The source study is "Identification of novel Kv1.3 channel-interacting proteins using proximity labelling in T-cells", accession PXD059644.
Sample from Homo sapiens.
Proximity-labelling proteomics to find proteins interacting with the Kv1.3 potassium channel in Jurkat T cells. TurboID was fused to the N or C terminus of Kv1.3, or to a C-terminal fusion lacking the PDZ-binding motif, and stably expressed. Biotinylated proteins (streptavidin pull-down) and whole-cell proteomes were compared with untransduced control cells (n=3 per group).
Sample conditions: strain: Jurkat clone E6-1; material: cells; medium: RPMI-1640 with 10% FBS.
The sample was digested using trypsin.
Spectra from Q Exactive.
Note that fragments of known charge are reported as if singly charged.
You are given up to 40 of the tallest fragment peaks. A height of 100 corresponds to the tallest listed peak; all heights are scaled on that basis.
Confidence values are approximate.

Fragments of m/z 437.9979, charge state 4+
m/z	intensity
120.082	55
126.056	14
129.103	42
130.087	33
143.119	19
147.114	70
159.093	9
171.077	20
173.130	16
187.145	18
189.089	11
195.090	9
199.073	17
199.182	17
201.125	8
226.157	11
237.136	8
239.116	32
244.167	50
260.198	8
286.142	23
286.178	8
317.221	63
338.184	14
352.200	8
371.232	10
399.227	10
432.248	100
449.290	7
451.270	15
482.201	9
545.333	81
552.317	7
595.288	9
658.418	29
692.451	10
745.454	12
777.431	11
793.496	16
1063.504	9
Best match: LTHNEFTITHVIVPK
Confidence: 0.90
PTMs: none
Error: +0.2 ppm
Share of listed intensity explained: 40%
Bonds covered: 6 of 14
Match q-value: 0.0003
Source protein: AMSH-like protease (STAMBPL1, Q96FJ0)
Protein positions: 301-315
Organism: Homo sapiens
Order not fixed by the main ion series: L1-H3, N4-E5, F6-I8, H10-V13
Ion assignments:
120.082	55	imm. F
126.056	14	n/a
129.103	42	y1-H2O
130.087	33	y1-NH3
143.119	19	n/a
147.114	70	y1
159.093	9	n/a
171.077	20	n/a
173.130	16	n/a
187.145	18	a2
189.089	11	n/a
195.090	9	n/a
199.073	17	n/a
199.182	17	n/a
201.125	8	n/a
226.157	11	y2-H2O
237.136	8	n/a
239.116	32	n/a
244.167	50	y2
260.198	8	n/a
286.142	23	n/a
286.178	8	n/a
317.221	63	n/a
338.184	14	internal THV
352.200	8	b3
371.232	10	n/a
399.227	10	n/a
432.248	100	n/a
449.290	7	internal HVIV
451.270	15	internal ITHV
482.201	9	internal THNE
545.333	81	n/a
552.317	7	n/a
595.288	9	b5
658.418	29	n/a
692.451	10	y6
745.454	12	n/a
777.431	11	n/a
793.496	16	y7
1063.504	9	n/a